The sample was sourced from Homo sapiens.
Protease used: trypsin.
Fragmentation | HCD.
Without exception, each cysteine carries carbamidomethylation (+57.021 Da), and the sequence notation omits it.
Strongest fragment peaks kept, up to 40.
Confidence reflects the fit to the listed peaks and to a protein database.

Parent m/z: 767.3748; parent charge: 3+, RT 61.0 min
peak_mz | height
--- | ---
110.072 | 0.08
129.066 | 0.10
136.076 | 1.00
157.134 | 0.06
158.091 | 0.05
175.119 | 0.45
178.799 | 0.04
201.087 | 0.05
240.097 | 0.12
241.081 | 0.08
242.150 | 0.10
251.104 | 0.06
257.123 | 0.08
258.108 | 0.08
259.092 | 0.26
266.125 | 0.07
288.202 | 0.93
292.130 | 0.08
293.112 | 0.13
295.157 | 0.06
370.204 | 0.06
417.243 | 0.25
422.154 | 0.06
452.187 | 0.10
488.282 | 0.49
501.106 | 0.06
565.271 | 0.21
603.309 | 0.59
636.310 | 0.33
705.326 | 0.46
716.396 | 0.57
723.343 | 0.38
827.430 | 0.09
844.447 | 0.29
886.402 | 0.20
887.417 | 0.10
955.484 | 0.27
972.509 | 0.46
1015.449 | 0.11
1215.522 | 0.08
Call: HQADIASYQ(deam)EAIQQLDAELR
Certainty: 99%
Theoretical neutral mass: 2299.1081 Da; Error: -2.4 ppm; Neutral mass: 2299.103 Da
Assignments: 110.07 -> immonium H, 136.08 -> immonium Y, 158.09 -> y1-NH3, 175.12 -> y1, 201.09 -> int EA, 241.08 -> int Q(deam)E-H2O, 242.15 -> int IQ, 251.10 -> int SY, 257.12 -> int QQ, 259.09 -> int Q(deam)E, 266.13 -> b2, 288.20 -> y2, 293.11 -> int YQ(deam), 417.24 -> y3, 422.15 -> int YQ(deam)E, 452.19 -> b4, 488.28 -> y4, 565.27 -> b5, 603.31 -> y5, 636.31 -> b6, 705.33 -> b7-H2O, 716.40 -> y6, 723.34 -> b7, 827.43 -> y7-NH3, 844.45 -> y7, 886.40 -> b8, 955.48 -> y8-NH3, 972.51 -> y8, 1015.45 -> b9, 1215.52 -> b11